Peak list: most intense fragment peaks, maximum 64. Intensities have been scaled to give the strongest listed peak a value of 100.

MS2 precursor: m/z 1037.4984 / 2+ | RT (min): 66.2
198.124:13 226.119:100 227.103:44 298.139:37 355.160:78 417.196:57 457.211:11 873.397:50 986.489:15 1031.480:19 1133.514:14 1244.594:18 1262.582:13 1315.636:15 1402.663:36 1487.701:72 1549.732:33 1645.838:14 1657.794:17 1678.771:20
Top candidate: VAPQEFSATNRPPFDPEAT
Est. probability: 0.55
Could also be: AVPQEFSATNRPPFDPEAT, probability 0.30
Another sequence also explains some of the peaks.
Precursor neutral mass: 2072.982 Da
Ions assigned under the best match: 298.139 -> int PEA; 355.160 -> int PQE; 417.196 -> y4; 457.211 -> int PPFD; 873.397 -> y8; 1244.594 -> y11; 1315.636 -> y12; 1402.663 -> y13; 1549.732 -> y14; 1657.794 -> b15; 1678.771 -> y15

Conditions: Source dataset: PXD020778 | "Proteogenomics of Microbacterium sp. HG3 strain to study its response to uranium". Material from Microbacterium sp. was analysed. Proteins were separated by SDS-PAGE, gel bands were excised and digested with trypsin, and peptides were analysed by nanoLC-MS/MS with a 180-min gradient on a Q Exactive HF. The digesting enzyme was trypsin. Run on Q Exactive HF.